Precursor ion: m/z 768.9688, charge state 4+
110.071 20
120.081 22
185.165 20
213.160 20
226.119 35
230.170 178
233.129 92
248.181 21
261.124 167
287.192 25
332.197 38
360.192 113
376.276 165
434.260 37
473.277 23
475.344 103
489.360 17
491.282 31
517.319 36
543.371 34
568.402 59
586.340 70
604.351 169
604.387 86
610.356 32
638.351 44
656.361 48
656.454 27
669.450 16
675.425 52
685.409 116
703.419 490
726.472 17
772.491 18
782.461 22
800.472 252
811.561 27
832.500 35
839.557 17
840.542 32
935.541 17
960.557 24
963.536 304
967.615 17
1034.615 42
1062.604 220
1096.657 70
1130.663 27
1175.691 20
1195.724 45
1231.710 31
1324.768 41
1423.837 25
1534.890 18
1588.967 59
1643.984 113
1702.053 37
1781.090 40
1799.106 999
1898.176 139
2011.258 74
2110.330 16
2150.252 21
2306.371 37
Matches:
  (+229.16)-SSLSVPYVIVPLK(+229.16)TGLQEVEVK(+229.16) | 99%
Monoisotopic mass: 3071.8455 Da
Precursor error: +0.2 ppm
Explained intensity: 83%
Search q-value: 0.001
Protein match: Complement C3 (C3, P01024)
Position in protein: 892-913
Species: Homo sapiens
Neutral mass: 3071.846 Da
Residues whose order the peaks leave open: S1-L3, G15-L16, E18-V19
Marked peaks:
110.071 20 n/a
120.081 22 n/a
185.165 20 VI-CO internal
213.160 20 VI internal
226.119 35 n/a
230.170 178 intact tag
233.129 92 PY-CO internal
248.181 21 n/a
261.124 167 PY internal
287.192 25 n/a
332.197 38 n/a
360.192 113 VPY internal
376.276 165 y(1)
434.260 37 n/a
473.277 23 PYVI internal
475.344 103 y(2)
489.360 17 n/a
491.282 31 n/a
517.319 36 b(3)
543.371 34 n/a
568.402 59 PLK(+229.16) internal
586.340 70 b(4)-H2O
604.351 169 b(4)
604.387 86 y(3)
610.356 32 n/a
638.351 44 n/a
656.361 48 n/a
656.454 27 n/a
669.450 16 PLK(+229.16)T internal
675.425 52 a(5)
685.409 116 b(5)-H2O
703.419 490 b(5)
726.472 17 PLK(+229.16)TG internal
772.491 18 n/a
782.461 22 b(6)-H2O
800.472 252 b(6)
811.561 27 n/a
832.500 35 y(5)
839.557 17 PLK(+229.16)TGL internal
840.542 32 n/a
935.541 17 a(7)
960.557 24 y(6)
963.536 304 b(7)
967.615 17 n/a
1034.615 42 a(8)
1062.604 220 b(8)
1096.657 70 n/a
1130.663 27 y(8)
1175.691 20 b(9)
1195.724 45 n/a
1231.710 31 y(9)
1324.768 41 n/a
1423.837 25 n/a
1534.890 18 n/a
1588.967 59 y(10)
1643.984 113 n/a
1702.053 37 y(11)
1781.090 40 y(12)-H2O
1799.106 999 y(12)
1898.176 139 y(13)
2011.258 74 y(14)
2110.330 16 y(15)
2150.252 21 n/a
2306.371 37 n/a

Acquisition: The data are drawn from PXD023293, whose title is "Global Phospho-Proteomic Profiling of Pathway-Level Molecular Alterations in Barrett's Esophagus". Organism(s): Homo sapiens. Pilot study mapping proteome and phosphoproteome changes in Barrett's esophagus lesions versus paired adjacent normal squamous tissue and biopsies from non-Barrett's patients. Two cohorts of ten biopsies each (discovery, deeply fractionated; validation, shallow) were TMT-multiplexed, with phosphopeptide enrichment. Conditions of this sample: material: esophageal biopsy; multiplexed: Barrett's esophagus, paired adjacent normal and non-Barrett's control biopsies. Cleavage enzyme: trypsin. The instrument in this experiment was Q Exactive HF-X. Fragment peaks have been charge-reduced to 1+ wherever their charge could be determined.